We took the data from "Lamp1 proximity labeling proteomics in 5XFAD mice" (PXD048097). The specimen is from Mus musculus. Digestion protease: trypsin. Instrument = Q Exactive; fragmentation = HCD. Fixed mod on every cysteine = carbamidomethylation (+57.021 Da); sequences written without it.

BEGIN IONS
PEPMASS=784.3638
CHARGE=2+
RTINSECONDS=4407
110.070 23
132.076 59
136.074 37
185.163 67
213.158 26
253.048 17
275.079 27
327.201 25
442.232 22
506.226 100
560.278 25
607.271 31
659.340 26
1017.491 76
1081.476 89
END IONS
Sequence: LVNCPETFTPDM[Oxidation]K (90%)
Elemental formula: C67H106N16O23S2 | Calculated monoisotopic mass: 1566.7058 Da | Mass error: +4.6 ppm | Bonds covered: 5 of 12 | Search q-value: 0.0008 | Measured neutral mass: 1566.713 Da | Order taken from the database: L1-V2, P5-F8, P10-K13
Assigned peaks: [(185.16, "a2+"), (213.16, "b2+"), (275.08, "NC internal"), (327.20, "b3+"), (506.23, "y4+"), (607.27, "y5+"), (1081.48, "y9+")]